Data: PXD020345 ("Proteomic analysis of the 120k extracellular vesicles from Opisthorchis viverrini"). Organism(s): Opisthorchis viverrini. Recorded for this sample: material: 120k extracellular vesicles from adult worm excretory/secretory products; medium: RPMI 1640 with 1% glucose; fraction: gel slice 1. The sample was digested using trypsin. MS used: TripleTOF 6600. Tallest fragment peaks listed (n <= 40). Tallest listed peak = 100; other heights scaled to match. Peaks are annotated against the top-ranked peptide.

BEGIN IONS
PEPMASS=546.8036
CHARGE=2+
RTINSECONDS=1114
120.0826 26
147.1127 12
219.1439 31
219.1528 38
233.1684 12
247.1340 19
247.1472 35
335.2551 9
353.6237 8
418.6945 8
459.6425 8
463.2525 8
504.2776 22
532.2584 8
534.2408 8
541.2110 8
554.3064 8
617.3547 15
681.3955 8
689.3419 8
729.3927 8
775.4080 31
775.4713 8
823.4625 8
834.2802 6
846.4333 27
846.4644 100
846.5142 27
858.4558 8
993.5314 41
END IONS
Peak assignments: 120.0826 Imm-F, 147.1127 y1, 219.1528 a2, 247.1472 b2, 504.2776 y5, 617.3547 y6, 846.4644 y9, 993.5314 y10
Proposed sequence: VFAGTIATGQK (0.99)
Modified residues: none
Theoretical neutral mass: 1091.5975 Da
Explained intensity: 52%
Bonds covered: 5 of 10
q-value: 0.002
Measured neutral mass: 1091.593 Da